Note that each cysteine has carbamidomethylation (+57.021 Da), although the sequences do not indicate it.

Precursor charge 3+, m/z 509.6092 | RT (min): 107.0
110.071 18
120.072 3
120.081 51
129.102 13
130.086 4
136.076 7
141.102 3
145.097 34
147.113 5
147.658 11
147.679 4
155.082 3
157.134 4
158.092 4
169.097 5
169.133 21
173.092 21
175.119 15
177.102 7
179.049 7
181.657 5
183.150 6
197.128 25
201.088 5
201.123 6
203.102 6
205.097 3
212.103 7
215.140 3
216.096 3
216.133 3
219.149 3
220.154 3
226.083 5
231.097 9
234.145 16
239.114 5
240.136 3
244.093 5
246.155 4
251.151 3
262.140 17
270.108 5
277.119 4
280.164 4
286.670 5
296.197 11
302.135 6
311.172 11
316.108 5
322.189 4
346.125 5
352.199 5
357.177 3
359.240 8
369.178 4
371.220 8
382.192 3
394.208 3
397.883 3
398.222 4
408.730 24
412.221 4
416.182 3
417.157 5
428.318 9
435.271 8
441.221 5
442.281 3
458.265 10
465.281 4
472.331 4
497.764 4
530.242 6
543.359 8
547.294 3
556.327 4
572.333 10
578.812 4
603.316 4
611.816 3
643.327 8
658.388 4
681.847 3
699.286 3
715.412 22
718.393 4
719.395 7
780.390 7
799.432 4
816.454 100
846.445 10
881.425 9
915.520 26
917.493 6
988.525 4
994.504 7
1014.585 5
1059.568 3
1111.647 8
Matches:
#1 TAENPVVPFHLFR 99%
PTMs: none | Elemental formula: C72H107N19O18 | Calculated mass: 1525.8041 Da | Precursor error: +1.1 ppm | Share of listed intensity explained: 55% | Bond coverage: 11 of 12 | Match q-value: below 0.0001 | Protein match: Uncharacterized MFS-type transporter EfpA (efpA, P9WJY5) | Protein positions: 290-302 | Protein's organism: Mycobacterium tuberculosis
Peak labels:
| m/z | ion |
|---|---|
| 110.071 | immonium H |
| 120.081 | immonium F |
| 145.097 | a2 |
| 155.082 | b2-H2O |
| 158.092 | y1-NH3 |
| 169.133 | int(PV-CO) |
| 173.092 | b2 |
| 175.119 | y1 |
| 197.128 | int(PV) |
| 201.088 | int(AE) |
| 212.103 | int(NP) |
| 226.083 | int(EN-H2O) |
| 244.093 | int(EN) |
| 251.151 | int(HL) |
| 286.670 | y4²⁺ |
| 296.197 | int(PVV) |
| 302.135 | b3 |
| 311.172 | int(NPV) |
| 322.189 | y2 |
| 398.222 | int(FHL) |
| 408.730 | y6²⁺ |
| 416.182 | b4 |
| 435.271 | y3 |
| 458.265 | y7²⁺ |
| 556.327 | y9²⁺ |
| 572.333 | y4 |
| 603.316 | b11²⁺ |
| 719.395 | y5 |
| 799.432 | y6-NH3 |
| 816.454 | y6 |
| 915.520 | y7 |
| 1014.585 | y8 |
| 1111.647 | y9 |
Further peaks fit a co-eluting peptide: FGTEVLTHLLTHC, charge 3, m/z 509.93; its peaks: y1 179.049, b2 205.097, y2 316.108, y3 417.157, y4 530.242, y5 643.327, y6 780.390

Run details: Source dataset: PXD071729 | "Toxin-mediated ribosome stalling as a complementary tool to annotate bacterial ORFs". Sample organism: Mycobacterium tuberculosis H37Rv. Proteins were subjected to digestion with trypsin. The measurements were made on Orbitrap Eclipse.